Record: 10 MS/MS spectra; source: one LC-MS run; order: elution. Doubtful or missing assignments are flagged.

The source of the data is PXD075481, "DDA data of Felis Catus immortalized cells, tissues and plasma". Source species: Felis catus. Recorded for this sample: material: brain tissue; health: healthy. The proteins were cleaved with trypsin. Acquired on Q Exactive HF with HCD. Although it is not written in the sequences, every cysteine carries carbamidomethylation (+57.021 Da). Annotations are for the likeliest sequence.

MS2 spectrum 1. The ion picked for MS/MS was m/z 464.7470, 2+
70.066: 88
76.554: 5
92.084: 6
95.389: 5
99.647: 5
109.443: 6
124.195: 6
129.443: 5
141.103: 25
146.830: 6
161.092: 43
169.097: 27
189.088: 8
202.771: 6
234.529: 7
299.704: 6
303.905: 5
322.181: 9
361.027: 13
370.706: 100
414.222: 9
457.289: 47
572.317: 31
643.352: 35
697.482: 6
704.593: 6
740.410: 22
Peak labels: immonium P at 70.066 | int(PA-CO) at 141.103 | a2 at 161.092 | int(PA) at 169.097 | b2 at 189.088 | y6^2 at 322.181 | y7^2 at 370.706 | y8^2 at 414.222 | y4 at 457.289 | y5 at 572.317 | y6 at 643.352 | y7 at 740.410
Sequence: TSPADGKPR
Posterior probability: 90%
Not ruled out: none found
PTMs: none
Elemental formula: C38H65N13O14
Intensity explained: 83%
Species: Felis catus
Order taken from the database: G6-R9

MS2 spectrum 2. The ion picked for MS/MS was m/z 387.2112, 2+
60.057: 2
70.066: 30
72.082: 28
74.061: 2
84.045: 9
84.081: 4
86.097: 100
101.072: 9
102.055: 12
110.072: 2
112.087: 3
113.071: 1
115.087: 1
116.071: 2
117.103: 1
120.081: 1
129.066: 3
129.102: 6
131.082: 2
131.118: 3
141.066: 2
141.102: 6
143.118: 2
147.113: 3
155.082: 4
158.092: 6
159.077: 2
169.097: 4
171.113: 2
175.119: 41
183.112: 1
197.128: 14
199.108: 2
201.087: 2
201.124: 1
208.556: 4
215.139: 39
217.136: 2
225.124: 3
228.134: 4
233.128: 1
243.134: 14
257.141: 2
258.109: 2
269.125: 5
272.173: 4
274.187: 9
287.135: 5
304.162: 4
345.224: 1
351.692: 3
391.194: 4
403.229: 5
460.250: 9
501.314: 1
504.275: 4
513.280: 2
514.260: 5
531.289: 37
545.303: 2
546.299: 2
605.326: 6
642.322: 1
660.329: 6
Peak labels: immonium V at 72.082 | immonium E-H2O at 84.045 | immonium L/I at 86.097 | int(AG-CO) at 101.072 | immonium E at 102.055 | immonium R-NH3 at 112.087 | int(AG) at 129.066 | y1-NH3 at 158.092 | y1 at 175.119 | int(EA) at 201.087 | a2 at 215.139 | b2-H2O at 225.124 | int(AGV) at 228.134 | b2 at 243.134 | y5-H2O^2 at 257.141 | int(EAG) at 258.109 | y2-NH3 at 287.135 | y2 at 304.162 | y3 at 403.229 | y4 at 460.250 | y5-H2O at 513.280 | y5-NH3 at 514.260 | y5 at 531.289 | y6-H2O at 642.322 | y6 at 660.329
Sequence: LEAGVER
Posterior probability: 95%
Not ruled out: none found
PTMs: none
Elemental formula: C32H56N10O12
Intensity explained: 70%
Species: Felis catus
Order taken from the database: none

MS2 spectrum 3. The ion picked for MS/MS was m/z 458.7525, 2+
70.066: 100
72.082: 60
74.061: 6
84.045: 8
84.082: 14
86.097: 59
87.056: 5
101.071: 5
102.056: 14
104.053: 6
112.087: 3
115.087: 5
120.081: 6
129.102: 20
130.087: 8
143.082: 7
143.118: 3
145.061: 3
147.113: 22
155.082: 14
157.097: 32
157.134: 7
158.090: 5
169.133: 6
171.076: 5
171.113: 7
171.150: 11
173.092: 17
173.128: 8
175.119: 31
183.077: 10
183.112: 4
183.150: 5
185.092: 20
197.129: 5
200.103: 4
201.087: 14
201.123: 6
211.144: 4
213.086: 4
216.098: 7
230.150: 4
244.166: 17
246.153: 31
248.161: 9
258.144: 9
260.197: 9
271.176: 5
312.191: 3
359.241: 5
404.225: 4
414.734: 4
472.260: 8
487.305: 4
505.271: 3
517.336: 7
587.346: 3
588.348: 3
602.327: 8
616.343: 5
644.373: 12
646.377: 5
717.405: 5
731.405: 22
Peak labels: immonium P at 70.066 | immonium V at 72.082 | immonium E-H2O at 84.045 | immonium L/I at 86.097 | immonium E at 102.056 | immonium R-NH3 at 112.087 | int(VA-CO) at 143.118 | int(SG) at 145.061 | a2 at 157.097 | y1-NH3 at 158.090 | int(VA) at 171.113 | y1 at 175.119 | b2 at 185.092 | y2-NH3 at 271.176 | y3 at 359.241 | y8^2 at 414.734 | y5 at 587.346 | y5+i at 588.348 | y6 at 644.373 | y7 at 731.405
Sequence: SPSGEVAIR selected as M+1
Posterior probability: 85%
Not ruled out: none found
PTMs: none
Elemental formula: C38H66N12O14
Intensity explained: 52%
Order taken from the database: E5-V6, A7-I8

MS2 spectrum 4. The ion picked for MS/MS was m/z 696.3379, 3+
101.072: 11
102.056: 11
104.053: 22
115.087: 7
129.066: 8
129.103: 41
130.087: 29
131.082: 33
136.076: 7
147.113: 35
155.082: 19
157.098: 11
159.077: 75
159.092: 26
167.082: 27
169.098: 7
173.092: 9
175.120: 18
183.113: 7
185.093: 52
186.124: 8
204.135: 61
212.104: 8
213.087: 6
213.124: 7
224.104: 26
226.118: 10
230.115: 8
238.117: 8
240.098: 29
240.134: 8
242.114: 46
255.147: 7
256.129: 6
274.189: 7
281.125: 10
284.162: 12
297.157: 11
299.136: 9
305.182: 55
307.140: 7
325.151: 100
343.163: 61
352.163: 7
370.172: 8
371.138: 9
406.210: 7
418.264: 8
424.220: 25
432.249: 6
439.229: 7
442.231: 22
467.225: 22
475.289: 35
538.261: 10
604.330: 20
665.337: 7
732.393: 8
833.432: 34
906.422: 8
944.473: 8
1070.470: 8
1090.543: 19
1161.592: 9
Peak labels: immonium Q at 101.072 | immonium E at 102.056 | int(GA) at 129.066 | y1-H2O at 129.103 | y1-NH3 at 130.087 | a2 at 131.082 | y1 at 147.113 | int(GP) at 155.082 | int(PS-CO) at 157.098 | b2 at 159.077 | int(PS-H2O) at 167.082 | int(AT) at 173.092 | int(PS) at 185.093 | y2-H2O at 186.124 | y2 at 204.135 | int(GPG) at 212.104 | int(PGA) at 226.118 | int(QT) at 230.115 | b3-H2O at 242.114 | int(VPS) at 284.162 | int(PGAA) at 297.157 | int(SGPG) at 299.136 | y3 at 305.182 | b4-H2O at 343.163 | y4 at 418.264 | b5-H2O at 442.231 | int(PSGPGA) at 467.225 | y5 at 475.289 | y6 at 604.330 | y7 at 732.393 | y8 at 833.432 | y9-NH3 at 944.473 | y10 at 1090.543 | y11 at 1161.592
Sequence: SATTVPSGPGAAEQTQEGLTGK
Posterior probability: 90%
Not ruled out: none found
PTMs: none
Elemental formula: C86H143N25O35
Intensity explained: 67%
Species: Felis catus
Order taken from the database: S1-A2, T3-A11, E13-Q14

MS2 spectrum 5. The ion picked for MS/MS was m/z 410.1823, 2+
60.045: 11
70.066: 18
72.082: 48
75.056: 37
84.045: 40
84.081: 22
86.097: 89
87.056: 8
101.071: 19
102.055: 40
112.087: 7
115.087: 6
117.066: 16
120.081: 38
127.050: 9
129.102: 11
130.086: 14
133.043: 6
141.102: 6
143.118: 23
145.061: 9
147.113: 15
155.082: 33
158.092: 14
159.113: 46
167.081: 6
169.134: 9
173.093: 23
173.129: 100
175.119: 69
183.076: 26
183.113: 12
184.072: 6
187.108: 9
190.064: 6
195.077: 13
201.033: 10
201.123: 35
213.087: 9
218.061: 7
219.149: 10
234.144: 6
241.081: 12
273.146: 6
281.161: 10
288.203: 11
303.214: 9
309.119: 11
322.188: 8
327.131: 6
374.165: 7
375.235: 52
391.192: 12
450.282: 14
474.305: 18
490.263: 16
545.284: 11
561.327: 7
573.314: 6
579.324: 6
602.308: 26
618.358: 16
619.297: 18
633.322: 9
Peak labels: immonium P at 70.066 | immonium L/I at 86.097 | immonium R-NH3 at 112.087 | immonium C(cam) at 133.043 | y1-NH3 at 158.092 | y1 at 175.119 | a2 at 190.064 | b2 at 218.061 | y4^2 at 273.146 | y2 at 288.203 | y4 at 545.284 | y5 at 602.308
Sequence: GCGPCLR
Posterior probability: 55%
Not ruled out: none found

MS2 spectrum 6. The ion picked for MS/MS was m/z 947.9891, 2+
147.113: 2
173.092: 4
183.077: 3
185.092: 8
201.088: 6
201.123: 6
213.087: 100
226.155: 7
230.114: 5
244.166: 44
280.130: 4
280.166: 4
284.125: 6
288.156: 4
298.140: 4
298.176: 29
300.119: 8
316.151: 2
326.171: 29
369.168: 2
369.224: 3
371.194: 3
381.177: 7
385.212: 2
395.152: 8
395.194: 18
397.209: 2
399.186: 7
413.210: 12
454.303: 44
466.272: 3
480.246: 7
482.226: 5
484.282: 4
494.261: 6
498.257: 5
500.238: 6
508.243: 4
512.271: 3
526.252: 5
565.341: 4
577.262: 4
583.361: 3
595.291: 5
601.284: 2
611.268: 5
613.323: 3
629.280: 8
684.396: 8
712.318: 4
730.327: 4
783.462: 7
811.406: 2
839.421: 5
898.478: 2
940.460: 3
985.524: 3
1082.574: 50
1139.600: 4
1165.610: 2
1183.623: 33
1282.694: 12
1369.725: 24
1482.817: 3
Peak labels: y1 at 147.113 | a2 at 173.092 | b2-H2O at 183.077 | int(PS) at 185.092 | b2 at 201.088 | int(IS) at 201.123 | int(PD) at 213.087 | y2-H2O at 226.155 | y2 at 244.166 | b3-H2O at 280.130 | int(VTP-H2O) at 280.166 | int(APD) at 284.125 | int(SVT) at 288.156 | b3 at 298.140 | int(VTP) at 298.176 | int(PSD) at 300.119 | int(DIS) at 316.151 | int(PDI) at 326.171 | int(APDI) at 397.209 | int(PSDV) at 399.186 | y4 at 454.303 | a5 at 498.257 | int(PSDVT) at 500.238 | b5-H2O at 508.243 | int(PDISV) at 512.271 | b5 at 526.252 | y5-H2O at 565.341 | int(PDISVT) at 613.323 | int(PSDVTE) at 629.280 | y6 at 684.396 | y7 at 783.462 | y9 at 985.524 | y10 at 1082.574 | y11-H2O at 1165.610 | y11 at 1183.623 | y12 at 1282.694 | y13 at 1369.725 | y14 at 1482.817
Sequence: EAPDISVTPSDVTEPLPK
Posterior probability: 99%
Not ruled out: none found
PTMs: none
Elemental formula: C83H135N19O31
Intensity explained: 79%
Species: Felis catus
Order taken from the database: E1-A2, S10-D11, T13-E14, P15-L16

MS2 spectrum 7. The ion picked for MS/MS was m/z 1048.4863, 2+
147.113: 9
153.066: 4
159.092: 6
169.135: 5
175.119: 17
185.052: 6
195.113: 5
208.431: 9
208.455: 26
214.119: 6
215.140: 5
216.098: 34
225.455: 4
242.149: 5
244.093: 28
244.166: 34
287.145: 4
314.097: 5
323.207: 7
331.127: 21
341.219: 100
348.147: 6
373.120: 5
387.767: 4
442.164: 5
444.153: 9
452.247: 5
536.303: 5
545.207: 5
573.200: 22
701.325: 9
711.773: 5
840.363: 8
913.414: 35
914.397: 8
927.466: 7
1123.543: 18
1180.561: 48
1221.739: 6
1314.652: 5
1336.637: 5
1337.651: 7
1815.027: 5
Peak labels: y1 at 147.113 | immonium W at 159.092 | int(PP) at 195.113 | int(GVG) at 214.119 | b2 at 216.098 | int(QD) at 244.093 | y2 at 244.166 | b3-NH3 at 314.097 | y3-H2O at 323.207 | b3 at 331.127 | y3 at 341.219 | int(PDC) at 373.120 | b4-NH3 at 442.164 | int(PDCA) at 444.153 | y4-H2O at 452.247 | int(PDCAE) at 573.200 | y6 at 701.325 | y8 at 913.414 | y10 at 1123.543 | y11 at 1180.561 | y13 at 1336.637 | y13+i at 1337.651
Sequence: SQDQWDGVGPLPDCAEPPK
Posterior probability: 99%
Not ruled out: none found
PTMs: only the fixed ones
Elemental formula: C90H134N24O32S
Intensity explained: 74%
Species: Felis catus
Order taken from the database: S1-Q2, Q4-D6, G7-V8, P10-L11, P12-D13, C14-E16

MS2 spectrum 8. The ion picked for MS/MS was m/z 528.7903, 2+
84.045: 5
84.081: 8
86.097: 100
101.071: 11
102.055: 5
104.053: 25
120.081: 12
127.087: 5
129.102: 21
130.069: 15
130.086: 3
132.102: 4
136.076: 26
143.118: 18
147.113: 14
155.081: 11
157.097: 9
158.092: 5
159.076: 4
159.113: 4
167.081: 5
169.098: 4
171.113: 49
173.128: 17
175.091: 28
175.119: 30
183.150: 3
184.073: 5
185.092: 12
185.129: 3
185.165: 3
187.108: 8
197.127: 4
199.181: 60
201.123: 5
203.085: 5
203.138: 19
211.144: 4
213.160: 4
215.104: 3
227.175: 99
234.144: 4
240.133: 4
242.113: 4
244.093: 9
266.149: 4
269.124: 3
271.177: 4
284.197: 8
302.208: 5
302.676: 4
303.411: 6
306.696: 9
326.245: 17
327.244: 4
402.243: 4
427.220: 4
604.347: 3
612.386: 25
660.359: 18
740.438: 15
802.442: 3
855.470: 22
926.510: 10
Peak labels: immonium Q-NH3 at 84.045 | immonium L/I at 86.097 | immonium Q at 101.071 | b2-H2O at 155.081 | y1-NH3 at 158.092 | y1 at 175.119 | b3-H2O at 242.113 | y5^2 at 306.696 | y3 at 402.243 | y5 at 612.386 | y6 at 740.438
Sequence: TASGQPLQVR
Posterior probability: 45%
Not ruled out: none found

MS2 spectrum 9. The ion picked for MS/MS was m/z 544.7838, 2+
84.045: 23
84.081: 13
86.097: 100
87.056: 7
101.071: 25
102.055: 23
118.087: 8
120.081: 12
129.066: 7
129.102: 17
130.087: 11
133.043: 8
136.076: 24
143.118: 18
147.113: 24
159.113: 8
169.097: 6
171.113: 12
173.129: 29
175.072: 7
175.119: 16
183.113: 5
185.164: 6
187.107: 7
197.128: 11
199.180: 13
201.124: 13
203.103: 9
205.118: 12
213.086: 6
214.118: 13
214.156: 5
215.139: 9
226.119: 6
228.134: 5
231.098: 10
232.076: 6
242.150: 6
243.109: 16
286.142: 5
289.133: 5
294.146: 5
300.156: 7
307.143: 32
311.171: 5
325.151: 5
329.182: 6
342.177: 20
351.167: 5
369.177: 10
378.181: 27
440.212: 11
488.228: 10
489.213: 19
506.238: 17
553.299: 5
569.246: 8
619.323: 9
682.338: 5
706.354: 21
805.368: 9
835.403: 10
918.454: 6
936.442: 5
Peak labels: immonium E-H2O at 84.045 | immonium L/I at 86.097 | immonium E at 102.055 | a2 at 143.118 | b2 at 171.113 | y1 at 175.119 | y7 at 805.368 | y8 at 918.454
Sequence: AVLGDDEITR
Posterior probability: 55%
Not ruled out: none found
Likely also present: VNQIGSVTESIQACK, charge 3, m/z 545.28; its peaks: y1 at 147.113 | b2 at 214.118 | y2 at 307.143 | b3 at 342.177 | y3 at 378.181 | y4 at 506.238 | y5 at 619.323 | y6 at 706.354 | y7 at 835.403 | y8 at 936.442

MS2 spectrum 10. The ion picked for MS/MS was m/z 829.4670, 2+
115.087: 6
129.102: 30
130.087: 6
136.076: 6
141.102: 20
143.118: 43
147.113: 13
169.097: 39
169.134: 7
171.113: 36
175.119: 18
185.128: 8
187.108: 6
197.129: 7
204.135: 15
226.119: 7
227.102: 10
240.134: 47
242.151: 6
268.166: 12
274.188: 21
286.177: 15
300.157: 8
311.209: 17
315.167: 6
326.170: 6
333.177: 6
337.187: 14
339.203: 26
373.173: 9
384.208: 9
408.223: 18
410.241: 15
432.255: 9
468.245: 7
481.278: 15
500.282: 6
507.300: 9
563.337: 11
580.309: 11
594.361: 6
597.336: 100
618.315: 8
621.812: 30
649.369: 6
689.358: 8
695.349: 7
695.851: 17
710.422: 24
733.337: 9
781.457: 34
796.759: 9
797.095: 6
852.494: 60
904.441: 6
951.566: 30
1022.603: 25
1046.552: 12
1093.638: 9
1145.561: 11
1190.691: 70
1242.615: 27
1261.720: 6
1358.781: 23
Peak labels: int(PA-CO) at 141.102 | a2 at 143.118 | int(PA) at 169.097 | b2 at 171.113 | y1 at 175.119 | int(AL) at 185.128 | int(EP) at 227.102 | int(APA) at 240.134 | int(AAV) at 242.151 | y2 at 274.188 | b3 at 300.157 | int(PEV) at 326.170 | int(PAPA) at 337.187 | int(PAAV) at 339.203 | int(PAPAA) at 408.223 | int(PAAVA) at 410.241 | b5 at 468.245 | int(PAAVAA) at 481.278 | y4 at 500.282 | y5-NH3 at 580.309 | y5 at 597.336 | b8-H2O at 689.358 | y6 at 710.422 | y7 at 781.457 | y8 at 852.494 | y9 at 951.566 | y10 at 1022.603 | y11 at 1093.638 | y12 at 1190.691 | y13 at 1261.720 | y14 at 1358.781
Sequence: GLEPAPAAVAALPPEVR
Posterior probability: 99%
Not ruled out: none found
PTMs: none
Elemental formula: C75H124N20O22
Intensity explained: 68%
Species: Felis catus
Order taken from the database: G1-L2, P14-E15